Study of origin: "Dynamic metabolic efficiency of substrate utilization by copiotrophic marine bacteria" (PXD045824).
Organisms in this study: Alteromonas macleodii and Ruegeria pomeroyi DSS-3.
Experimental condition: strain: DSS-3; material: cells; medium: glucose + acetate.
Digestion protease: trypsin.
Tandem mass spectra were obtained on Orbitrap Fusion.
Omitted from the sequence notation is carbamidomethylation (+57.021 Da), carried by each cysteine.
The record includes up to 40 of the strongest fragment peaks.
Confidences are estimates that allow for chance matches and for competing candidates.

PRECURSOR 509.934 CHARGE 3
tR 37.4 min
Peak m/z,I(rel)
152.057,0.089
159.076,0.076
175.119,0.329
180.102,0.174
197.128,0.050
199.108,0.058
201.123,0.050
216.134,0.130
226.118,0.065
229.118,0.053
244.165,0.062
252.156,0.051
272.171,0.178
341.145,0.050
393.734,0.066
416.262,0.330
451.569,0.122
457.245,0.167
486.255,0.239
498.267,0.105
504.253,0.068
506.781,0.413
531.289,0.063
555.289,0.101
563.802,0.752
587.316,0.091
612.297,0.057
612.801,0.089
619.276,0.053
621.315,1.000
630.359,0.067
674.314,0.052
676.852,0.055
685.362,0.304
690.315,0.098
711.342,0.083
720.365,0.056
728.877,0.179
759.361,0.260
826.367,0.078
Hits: {"ASKDNPERVDLQR": "confident"}
Mods: none
Backbone bonds with an ion: 10 of 12
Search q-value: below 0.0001
Taxon: Ruegeria pomeroyi
Ion assignments:
175.119,y1
416.262,y3
531.289,y4
630.359,y5
393.734,y6(2+)
506.781,y8(2+)
563.802,y9(2+)
621.315,y10(2+)
685.362,y11(2+)
457.245,y11(3+)
728.877,y12(2+)
486.255,y12(3+)
159.076,b2
498.267,y8-NH3(2+)
555.289,y9-NH3(2+)
612.801,y10-NH3(2+)
676.852,y11-NH3(2+)
720.365,y12-NH3(2+)
504.253,prec-NH3(3+)
201.123,DL-CO internal
216.134,SK internal
229.118,DL internal
341.145,NPE internal